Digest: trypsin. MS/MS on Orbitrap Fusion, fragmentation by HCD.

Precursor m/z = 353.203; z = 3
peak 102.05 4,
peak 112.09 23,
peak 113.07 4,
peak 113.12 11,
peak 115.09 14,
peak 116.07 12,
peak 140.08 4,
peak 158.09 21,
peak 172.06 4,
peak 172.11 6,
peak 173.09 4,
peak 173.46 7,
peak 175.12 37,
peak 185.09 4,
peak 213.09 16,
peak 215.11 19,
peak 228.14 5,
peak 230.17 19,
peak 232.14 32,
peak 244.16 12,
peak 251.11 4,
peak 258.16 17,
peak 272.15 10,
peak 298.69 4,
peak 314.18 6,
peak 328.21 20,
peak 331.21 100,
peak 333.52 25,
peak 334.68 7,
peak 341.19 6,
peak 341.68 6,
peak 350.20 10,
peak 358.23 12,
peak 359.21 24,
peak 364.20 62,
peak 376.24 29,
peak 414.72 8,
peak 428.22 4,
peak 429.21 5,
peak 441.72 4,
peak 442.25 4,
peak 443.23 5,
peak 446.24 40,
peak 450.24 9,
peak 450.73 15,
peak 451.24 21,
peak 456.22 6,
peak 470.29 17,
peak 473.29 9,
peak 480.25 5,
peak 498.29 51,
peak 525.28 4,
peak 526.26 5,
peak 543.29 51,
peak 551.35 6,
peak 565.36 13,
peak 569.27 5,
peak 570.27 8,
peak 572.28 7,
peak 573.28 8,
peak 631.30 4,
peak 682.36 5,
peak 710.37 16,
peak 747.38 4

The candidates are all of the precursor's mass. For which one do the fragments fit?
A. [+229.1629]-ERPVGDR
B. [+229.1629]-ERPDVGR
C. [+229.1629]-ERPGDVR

Choose B, [+229.1629]-ERPDVGR.

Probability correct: 99%
Explained peaks:
ion	m/z
y1+ +R	175.12
y2+ +G	232.14
y3+ +V	331.21
y4+ +D	446.24
y5+ +P	543.29
y5++	272.15
y6++ +R	350.20
b1+ +[+229.1629]-E	359.21
b2++ +R	258.16
b4++ +PD	364.20
b6++ +VG	442.25
y1-NH3+	158.09
y2-NH3+	215.11
y3-NH3+	314.18
y4-H2O+	428.22
y4-NH3+	429.21
y5-H2O+	525.28
y5-NH3+	526.26
y6-NH3+	682.36
y6-H2O++	341.19
y6-NH3++	341.68
b2-NH3+	498.29
b4-NH3+	710.37
int PD-CO	185.09
int PD	213.09
immonium E	102.05
immonium R-NH3	112.09
tag ion	230.17